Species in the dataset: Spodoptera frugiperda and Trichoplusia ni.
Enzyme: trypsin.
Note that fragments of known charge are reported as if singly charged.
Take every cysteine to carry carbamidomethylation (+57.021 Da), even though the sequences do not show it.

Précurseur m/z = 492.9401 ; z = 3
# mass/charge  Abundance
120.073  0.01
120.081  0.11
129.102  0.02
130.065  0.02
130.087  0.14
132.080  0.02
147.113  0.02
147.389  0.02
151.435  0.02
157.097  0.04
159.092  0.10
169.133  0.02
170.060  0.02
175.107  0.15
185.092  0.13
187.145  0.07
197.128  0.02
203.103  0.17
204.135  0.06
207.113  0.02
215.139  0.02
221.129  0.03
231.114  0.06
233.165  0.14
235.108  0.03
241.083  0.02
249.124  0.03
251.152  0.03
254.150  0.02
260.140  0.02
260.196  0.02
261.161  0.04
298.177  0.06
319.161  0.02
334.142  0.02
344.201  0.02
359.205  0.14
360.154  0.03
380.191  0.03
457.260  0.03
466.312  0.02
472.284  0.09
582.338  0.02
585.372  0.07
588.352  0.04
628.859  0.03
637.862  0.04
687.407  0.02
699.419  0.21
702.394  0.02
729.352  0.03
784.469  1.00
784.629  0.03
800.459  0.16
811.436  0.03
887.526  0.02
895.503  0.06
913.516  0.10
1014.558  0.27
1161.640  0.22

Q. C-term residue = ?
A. K (lysine).

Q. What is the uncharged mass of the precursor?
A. 1475.798 Da = 3 × (m/z − 1.00728).

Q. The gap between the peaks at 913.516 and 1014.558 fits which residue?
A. For a gap of 101.042, the match is threonine (T), with residue mass 101.048.

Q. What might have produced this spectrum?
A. TTLFTEPVLRN[+0.9840]GK (99%)

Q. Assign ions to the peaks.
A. y1 147.113, y2 204.135, y3 319.161, y5 588.352, y6 687.407, y7 784.469, y8 913.516, y8++ 457.260, y9 1014.558, y10 1161.640, y11++ 637.862, b2 203.103, y1-H2O 129.102, y1-NH3 130.087, y8-H2O 895.503, y11-H2O++ 628.859, b2-H2O 185.092, b3-H2O 298.177, a2 175.107, int(PV-CO) 169.133, int(TL-CO) 187.145, int(PV) 197.128, int(TL) 215.139, int(FT-CO) 221.129, int(FT-H2O) 231.114, int(LF-CO) 233.165, int(FT) 249.124, int(LF) 261.161, int(PVLR) 466.312, immonium F 120.081

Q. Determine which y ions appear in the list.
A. y1, y2, y3, y5, y6, y7, y8, y9, y10 and y11.

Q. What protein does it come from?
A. Uncharacterized protein LOC113494674 (LOC113494674, A0A7E5VKN5, Trichoplusia ni), residues 262 to 274.

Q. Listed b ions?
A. b2.